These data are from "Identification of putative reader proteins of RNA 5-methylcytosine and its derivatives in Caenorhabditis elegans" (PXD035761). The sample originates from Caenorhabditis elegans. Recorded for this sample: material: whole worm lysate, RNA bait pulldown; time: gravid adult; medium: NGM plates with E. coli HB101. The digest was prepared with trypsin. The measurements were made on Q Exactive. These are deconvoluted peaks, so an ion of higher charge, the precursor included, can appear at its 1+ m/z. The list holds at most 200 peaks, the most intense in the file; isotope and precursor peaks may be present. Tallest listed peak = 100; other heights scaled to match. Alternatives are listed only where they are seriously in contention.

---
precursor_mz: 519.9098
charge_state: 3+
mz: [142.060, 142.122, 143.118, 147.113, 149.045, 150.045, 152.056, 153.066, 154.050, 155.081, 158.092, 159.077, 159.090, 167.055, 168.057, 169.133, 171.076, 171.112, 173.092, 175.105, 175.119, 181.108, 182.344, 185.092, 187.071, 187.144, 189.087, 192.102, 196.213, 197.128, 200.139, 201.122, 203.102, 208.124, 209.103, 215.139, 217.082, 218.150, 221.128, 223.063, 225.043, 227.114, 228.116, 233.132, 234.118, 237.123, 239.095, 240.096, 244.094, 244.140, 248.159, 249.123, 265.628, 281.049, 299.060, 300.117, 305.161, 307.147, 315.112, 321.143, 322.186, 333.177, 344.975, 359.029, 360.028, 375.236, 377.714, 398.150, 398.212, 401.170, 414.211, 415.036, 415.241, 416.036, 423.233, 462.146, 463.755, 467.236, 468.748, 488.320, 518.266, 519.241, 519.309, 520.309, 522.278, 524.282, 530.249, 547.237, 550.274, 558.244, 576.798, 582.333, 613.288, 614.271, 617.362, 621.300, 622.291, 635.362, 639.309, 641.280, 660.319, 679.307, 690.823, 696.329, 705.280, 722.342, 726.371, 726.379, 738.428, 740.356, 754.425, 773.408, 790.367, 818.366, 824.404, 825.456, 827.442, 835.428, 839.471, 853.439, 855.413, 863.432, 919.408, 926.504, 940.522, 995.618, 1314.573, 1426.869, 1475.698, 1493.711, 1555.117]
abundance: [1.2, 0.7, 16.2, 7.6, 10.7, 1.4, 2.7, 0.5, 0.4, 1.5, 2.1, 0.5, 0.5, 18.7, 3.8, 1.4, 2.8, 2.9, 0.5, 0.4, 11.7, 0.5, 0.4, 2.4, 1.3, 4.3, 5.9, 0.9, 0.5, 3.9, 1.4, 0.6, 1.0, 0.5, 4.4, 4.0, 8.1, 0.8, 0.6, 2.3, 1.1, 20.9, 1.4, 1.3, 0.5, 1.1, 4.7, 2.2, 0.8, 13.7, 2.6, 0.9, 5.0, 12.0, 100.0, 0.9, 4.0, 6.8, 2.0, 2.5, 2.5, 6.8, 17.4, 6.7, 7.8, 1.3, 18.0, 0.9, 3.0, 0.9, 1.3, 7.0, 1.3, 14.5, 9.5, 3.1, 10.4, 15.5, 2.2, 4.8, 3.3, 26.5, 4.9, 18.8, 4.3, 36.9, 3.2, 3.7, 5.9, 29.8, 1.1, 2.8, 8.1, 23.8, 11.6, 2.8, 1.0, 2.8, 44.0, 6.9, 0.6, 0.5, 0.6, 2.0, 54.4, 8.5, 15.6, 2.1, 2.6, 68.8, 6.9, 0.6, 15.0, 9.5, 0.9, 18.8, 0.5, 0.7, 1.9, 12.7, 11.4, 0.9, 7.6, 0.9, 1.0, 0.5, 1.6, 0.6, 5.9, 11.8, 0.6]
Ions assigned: 175.119: y1 +R, 322.186: y2 +F, 423.233: y3 +T, 524.282: y4 +T, 639.309: y5 +D, 740.356: y6 +T, 853.439: y7 +I, 1314.573: y11, 244.140: b2 +SR, 398.212: b4 +PG, 558.244: b5 +C[Carbamidomethyl], 705.280: b6 +M[Oxidation], 818.366: b7 +I, 919.408: b8 +T, 158.092: y1-NH3, 305.161: y2-NH3, 621.300: y5-H2O, 722.342: y6-H2O, 835.428: y7-H2O, 227.114: b2-NH3, 641.280: b6-CH4SO, 401.170: b7-NH3++, 855.413: b8-CH4SO, 530.249: a5, 790.367: a7, 315.112: int PGC[Carbamidomethyl], 462.146: int PGC[Carbamidomethyl]M[Oxidation], 228.116: b2-NH3 iso1
Best hit: SRPGC[Carbamidomethyl]M[Oxidation]ITDTTFR
How sure: 99%
Other contenders: none in contention
Modified residues: carbamidomethylation on C5 and oxidation on M6
Precursor mass error: +0.0 ppm
Explained intensity: 40%
Bond coverage: 10 of 12
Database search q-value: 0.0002